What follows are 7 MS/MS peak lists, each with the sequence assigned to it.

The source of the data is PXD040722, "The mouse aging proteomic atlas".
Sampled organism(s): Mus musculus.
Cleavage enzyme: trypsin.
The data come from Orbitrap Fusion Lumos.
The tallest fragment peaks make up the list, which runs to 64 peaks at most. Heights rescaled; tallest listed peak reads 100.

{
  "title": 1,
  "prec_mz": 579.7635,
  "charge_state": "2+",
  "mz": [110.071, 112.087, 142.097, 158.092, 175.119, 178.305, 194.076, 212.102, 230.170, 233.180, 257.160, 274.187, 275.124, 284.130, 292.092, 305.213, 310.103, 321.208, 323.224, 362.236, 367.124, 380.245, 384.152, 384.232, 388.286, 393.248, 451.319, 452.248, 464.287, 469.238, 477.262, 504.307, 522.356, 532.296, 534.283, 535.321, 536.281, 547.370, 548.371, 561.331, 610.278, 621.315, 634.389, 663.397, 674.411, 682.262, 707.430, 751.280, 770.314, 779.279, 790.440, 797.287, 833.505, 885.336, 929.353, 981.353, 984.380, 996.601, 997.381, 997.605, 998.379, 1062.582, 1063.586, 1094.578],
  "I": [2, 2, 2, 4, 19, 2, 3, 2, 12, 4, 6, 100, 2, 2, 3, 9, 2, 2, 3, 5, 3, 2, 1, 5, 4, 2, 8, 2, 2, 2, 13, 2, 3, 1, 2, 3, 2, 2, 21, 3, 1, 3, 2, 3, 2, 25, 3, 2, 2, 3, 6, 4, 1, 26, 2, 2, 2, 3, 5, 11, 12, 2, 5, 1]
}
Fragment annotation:
* 112.087 = imm R-NH3
* 158.092 = y1-NH3
* 175.119 = y1
* 257.160 = y2-NH3
* 274.187 = y2
* 305.213 = intact tag
* 362.236 = b1
* 477.262 = b2
* 534.283 = b3
* 621.315 = b4
* 682.262 = y6
* 770.314 = b5
* 779.279 = y7-H2O
* 797.287 = y7
* 885.336 = b6
Proposed sequence: [+304.2071]-GDGSC[+45.9877]DVR, probability 90%
Neutral mass: 1157.512 Da

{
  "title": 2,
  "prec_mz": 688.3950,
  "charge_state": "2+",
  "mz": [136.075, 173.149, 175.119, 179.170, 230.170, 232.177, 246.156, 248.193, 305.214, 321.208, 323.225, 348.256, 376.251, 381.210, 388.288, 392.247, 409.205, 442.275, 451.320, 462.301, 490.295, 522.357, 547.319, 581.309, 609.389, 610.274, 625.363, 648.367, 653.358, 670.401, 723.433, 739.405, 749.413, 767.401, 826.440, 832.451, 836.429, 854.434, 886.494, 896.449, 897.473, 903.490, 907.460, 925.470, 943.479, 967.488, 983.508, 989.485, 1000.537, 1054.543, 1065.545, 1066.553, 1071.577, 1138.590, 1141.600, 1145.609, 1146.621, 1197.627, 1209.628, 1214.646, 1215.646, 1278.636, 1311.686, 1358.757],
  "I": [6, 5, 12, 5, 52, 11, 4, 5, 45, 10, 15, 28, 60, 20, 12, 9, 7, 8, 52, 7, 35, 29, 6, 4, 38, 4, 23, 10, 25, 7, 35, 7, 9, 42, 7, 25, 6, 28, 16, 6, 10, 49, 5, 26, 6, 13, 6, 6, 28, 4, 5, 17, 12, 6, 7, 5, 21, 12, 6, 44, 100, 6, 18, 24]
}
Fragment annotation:
* 136.075 = imm Y
* 305.214 = intact tag
* 348.256 = a1
* 376.251 = b1
* 451.320 = y1
* 462.301 = a2
* 490.295 = b2
* 522.357 = y2
* 609.389 = y3
* 625.363 = a3
* 653.358 = b3
* 723.433 = y4
* 739.405 = a4
* 767.401 = b4
* 826.440 = a5
* 836.429 = b5-H2O
* 854.434 = b5
* 886.494 = y5
* 897.473 = a6
* 907.460 = b6-H2O
* 925.470 = b6
* 983.508 = y6-NH3
* 1000.537 = y6
Proposed sequence: (tmtpro)-ANYNSAK(tmtpro), probability 99%
Precursor error: +0.1 ppm
Share of listed intensity explained: 48%
Cleavages seen: 6 of 6
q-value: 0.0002
Protein match: Laminin subunit alpha-1 (Lama1, P19137)
Residues: 680-686
Protein's organism: Mus musculus
Neutral mass: 1374.775 Da

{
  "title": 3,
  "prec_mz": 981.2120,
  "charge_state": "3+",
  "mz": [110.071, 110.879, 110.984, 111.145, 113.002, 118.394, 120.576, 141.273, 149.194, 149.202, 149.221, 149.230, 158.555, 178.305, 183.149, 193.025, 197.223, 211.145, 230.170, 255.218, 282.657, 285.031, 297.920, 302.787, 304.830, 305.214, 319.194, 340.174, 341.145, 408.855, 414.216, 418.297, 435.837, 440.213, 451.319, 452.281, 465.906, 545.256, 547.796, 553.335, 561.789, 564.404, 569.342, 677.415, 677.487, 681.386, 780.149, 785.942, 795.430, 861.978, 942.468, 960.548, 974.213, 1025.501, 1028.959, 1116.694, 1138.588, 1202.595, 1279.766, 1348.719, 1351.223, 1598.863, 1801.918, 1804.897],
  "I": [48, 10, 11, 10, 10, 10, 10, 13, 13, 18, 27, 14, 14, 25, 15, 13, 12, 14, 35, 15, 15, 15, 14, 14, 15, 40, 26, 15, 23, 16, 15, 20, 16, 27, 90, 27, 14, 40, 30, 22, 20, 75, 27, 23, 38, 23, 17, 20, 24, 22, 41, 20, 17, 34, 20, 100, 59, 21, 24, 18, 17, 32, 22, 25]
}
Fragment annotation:
* 110.071 = imm H
* 305.214 = intact tag
* 341.145 = internal PNE
* 414.216 = internal IHY
* 440.213 = internal PNEV
* 451.319 = y1
* 452.281 = b1
* 553.335 = b2
* 564.404 = y2
* 677.487 = y3
* 681.386 = b3
* 795.430 = b4
* 942.468 = b5
* 1025.501 = b6-CH4SO
* 1116.694 = y7
* 1138.588 = b7-CH4SO
* 1202.595 = b7
* 1279.766 = y8
* 1348.719 = b9-CH4SO
* 1598.863 = b11-CH4SO
Proposed sequence: (tmtpro)-FTQNM(ox)M(ox)LPIIHYPNEVIIK(tmtpro), probability 99%
Precursor error: +1.3 ppm
Share of listed intensity explained: 50%
Cleavages seen: 11 of 18
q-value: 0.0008
Protein match: NAD(P)H oxidoreductase RTN4IP1, mitochondrial (Rtn4ip1, Q924D0)
Residues: 59-77
Protein's organism: Mus musculus
Neutral mass: 2940.614 Da

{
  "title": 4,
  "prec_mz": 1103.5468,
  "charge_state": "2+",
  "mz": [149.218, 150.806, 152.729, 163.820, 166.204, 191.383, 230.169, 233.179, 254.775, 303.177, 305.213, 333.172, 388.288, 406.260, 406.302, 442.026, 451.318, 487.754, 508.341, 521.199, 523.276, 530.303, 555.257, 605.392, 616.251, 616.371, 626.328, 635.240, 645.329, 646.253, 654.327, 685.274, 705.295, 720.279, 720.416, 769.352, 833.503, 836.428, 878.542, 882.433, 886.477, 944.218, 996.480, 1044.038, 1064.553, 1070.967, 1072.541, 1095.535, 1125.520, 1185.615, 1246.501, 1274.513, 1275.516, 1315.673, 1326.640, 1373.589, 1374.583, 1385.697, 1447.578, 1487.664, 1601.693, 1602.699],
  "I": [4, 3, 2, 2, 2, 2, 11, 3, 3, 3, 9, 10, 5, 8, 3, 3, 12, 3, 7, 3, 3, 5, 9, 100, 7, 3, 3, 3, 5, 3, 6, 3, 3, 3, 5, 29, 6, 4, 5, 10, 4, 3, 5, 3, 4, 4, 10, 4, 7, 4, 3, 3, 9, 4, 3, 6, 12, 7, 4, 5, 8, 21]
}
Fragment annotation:
* 305.213 = intact tag
* 406.260 = b1
* 451.318 = y1
* 508.341 = y2
* 555.257 = b2
* 605.392 = y3
* 626.328 = a3
* 654.327 = b3
* 720.416 = y4
* 769.352 = b4
* 833.503 = y5
* 882.433 = b5
* 996.480 = b6
* 1125.520 = b7
* 1274.513 = b8
* 1373.589 = b9
* 1601.693 = b11
Proposed sequence: [+304.2071]-TC[+45.9877]VDINEC[+45.9877]VLDPGK[+304.2071], probability 90%
Protein match: Fibrillin-1 (Fbn1, Q61554)
Residues: 1972-1985
Protein's organism: Mus musculus
Neutral mass: 2205.079 Da

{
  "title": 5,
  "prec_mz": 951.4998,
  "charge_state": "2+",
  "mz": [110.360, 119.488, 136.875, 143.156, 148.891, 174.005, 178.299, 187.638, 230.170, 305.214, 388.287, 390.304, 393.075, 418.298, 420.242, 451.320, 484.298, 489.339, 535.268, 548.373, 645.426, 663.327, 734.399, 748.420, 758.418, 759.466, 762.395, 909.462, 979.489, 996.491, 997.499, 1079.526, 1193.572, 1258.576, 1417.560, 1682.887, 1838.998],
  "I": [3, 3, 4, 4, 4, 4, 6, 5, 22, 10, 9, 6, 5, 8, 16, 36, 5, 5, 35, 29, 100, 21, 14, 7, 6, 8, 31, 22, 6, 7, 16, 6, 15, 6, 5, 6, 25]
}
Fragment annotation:
* 305.214 = intact tag
* 420.242 = b1
* 451.320 = y1
* 535.268 = b2
* 548.373 = y2
* 645.426 = y3
* 663.327 = b3
* 734.399 = a4
* 759.466 = y4
* 762.395 = b4
* 909.462 = b5
* 996.491 = b6
* 1079.526 = b7-CH4SO
* 1193.572 = b8-CH4SO
Proposed sequence: (tmtpro)-DDQVFSM(ox)NPPK(tmtpro), probability 99%
Precursor error: +0.0 ppm
Share of listed intensity explained: 67%
Cleavages seen: 10 of 10
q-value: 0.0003
Protein match: Myosin-4 (Myh4, Q5SX39)
Residues: 74-84
Protein's organism: Mus musculus
Neutral mass: 1900.985 Da

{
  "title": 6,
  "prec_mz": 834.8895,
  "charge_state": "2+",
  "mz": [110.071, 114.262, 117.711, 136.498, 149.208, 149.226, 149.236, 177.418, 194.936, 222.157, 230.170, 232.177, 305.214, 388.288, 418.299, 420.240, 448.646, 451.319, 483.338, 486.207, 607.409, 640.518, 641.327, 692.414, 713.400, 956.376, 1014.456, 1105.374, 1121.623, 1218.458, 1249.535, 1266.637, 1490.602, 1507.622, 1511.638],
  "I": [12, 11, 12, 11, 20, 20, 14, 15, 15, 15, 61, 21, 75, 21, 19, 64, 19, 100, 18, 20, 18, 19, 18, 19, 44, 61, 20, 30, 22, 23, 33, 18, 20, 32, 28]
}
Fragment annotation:
* 305.214 = intact tag
* 420.240 = b1
* 451.319 = y1
* 713.400 = y3
* 956.376 = b6
* 1105.374 = b7
* 1218.458 = b8
* 1249.535 = y8
Proposed sequence: [+304.2071]-DGNC[+45.9877]TDC[+45.9877]IK[+304.2071], probability 90%
Protein match: Mitochondrial import receptor subunit TOM34 (Tomm34, Q9CYG7)
Residues: 64-72
Protein's organism: Mus musculus
Neutral mass: 1667.764 Da

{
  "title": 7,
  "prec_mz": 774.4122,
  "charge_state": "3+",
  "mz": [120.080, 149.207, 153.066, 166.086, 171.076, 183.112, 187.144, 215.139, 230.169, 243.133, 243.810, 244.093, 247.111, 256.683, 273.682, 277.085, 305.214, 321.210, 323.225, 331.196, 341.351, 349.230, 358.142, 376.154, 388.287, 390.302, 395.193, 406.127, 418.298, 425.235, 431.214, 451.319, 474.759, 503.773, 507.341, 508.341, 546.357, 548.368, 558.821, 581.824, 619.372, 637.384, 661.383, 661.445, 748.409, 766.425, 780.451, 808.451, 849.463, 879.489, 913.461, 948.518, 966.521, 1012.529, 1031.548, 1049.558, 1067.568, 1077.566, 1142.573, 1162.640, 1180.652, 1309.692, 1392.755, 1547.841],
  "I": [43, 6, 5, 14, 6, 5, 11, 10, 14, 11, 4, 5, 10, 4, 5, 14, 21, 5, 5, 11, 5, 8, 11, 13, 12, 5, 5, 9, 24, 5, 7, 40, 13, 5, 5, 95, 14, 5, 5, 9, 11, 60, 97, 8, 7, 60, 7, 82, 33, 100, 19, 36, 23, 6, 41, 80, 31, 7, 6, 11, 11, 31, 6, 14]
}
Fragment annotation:
* 120.080 = imm F
* 187.144 = internal TI-CO
* 215.139 = internal TI
* 243.133 = internal IE
* 244.093 = internal QD
* 247.111 = internal VM(ox)
* 277.085 = internal M(ox)E
* 305.214 = intact tag
* 358.142 = internal EVM(ox)-H2O
* 376.154 = internal EVM(ox)
* 390.302 = a1
* 406.127 = internal M(ox)EE
* 418.298 = b1
* 431.214 = internal STIE
* 451.319 = y1
* 508.341 = y2
* 546.357 = b2
* 619.372 = y3-H2O
* 637.384 = y3
* 661.383 = b3
* 748.409 = y4-H2O
* 766.425 = y4
* 780.451 = a4
* 808.451 = b4
* 849.463 = y5-CH4SO
* 879.489 = b5
* 913.461 = y5
* 948.518 = b6-H2O
* 966.521 = b6
* 1012.529 = y6
* 1049.558 = b7-H2O
* 1067.568 = b7
* 1162.640 = b8-H2O
* 1180.652 = b8
* 1309.692 = b9
Proposed sequence: (tmtpro)-LQDFASTIEVM(ox)EEGK(tmtpro), probability 99%
Precursor error: +1.3 ppm
Share of listed intensity explained: 81%
Cleavages seen: 14 of 14
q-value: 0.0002
Protein match: Myosin-11 (Myh11, O08638)
Residues: 1380-1394
Protein's organism: Mus musculus
Neutral mass: 2320.215 Da